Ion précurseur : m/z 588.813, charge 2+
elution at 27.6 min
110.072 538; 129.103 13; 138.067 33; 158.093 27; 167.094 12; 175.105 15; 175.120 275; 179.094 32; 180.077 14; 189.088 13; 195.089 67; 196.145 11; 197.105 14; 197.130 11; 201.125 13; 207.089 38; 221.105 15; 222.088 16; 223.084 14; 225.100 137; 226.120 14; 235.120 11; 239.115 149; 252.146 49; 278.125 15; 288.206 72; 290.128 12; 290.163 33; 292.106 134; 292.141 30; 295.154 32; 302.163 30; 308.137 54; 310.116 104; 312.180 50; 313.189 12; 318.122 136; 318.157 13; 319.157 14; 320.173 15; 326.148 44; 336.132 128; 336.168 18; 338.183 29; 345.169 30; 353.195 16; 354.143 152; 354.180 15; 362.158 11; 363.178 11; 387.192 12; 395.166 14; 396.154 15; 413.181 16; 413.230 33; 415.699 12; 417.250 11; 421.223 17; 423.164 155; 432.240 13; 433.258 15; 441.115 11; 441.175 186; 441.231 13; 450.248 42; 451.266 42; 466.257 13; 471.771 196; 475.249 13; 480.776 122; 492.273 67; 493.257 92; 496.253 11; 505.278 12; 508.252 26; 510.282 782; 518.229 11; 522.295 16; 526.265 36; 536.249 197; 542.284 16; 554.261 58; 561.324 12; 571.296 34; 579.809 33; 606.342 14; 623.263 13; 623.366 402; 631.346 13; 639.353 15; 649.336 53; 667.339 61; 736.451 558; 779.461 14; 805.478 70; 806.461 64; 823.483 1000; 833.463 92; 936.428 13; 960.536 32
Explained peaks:
175.120,y1
312.180,y2
413.230,y3
510.282,y4
623.366,y5
736.451,y6
823.483,y7
960.536,y8
480.776,y8²⁺
354.143,b3
441.175,b4
554.261,b5
667.339,b6
158.093,y1-NH3
295.154,y2-NH3
492.273,y4-H2O
493.257,y4-NH3
606.342,y5-NH3
805.478,y7-H2O
806.461,y7-NH3
471.771,y8-H2O²⁺
522.295,y9-H2O²⁺
336.132,b3-H2O
423.164,b4-H2O
536.249,b5-H2O
649.336,b6-H2O
189.088,a2
326.148,a3
413.181,a4
526.265,a5
639.353,a6
579.809,precursor-H2O²⁺
197.105,HS-CO internal
201.125,SL internal
207.089,HS-H2O internal
221.105,TH-H2O internal
225.100,HS internal
239.115,TH internal
318.157,PTH-H2O internal
320.173,HSL-H2O internal
336.168,PTH internal
338.183,HSL internal
451.266,HSLL internal
110.072,immonium H
Best hit: DTHSLLPTHR (confidence 99%)
Modifications: none | Elemental formula: C50H81N17O16 | Theoretical neutral mass: 1175.6047 Da | Intensity explained: 80% | Cleavages seen: 8 of 9 | Source protein: Cadherin-5 (CDH5, P33151) | Taxon: Homo sapiens | Order taken from the database: D1-T2

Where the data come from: The material is from Homo sapiens. Protease for the digest: trypsin. MS/MS fragmentation: HCD.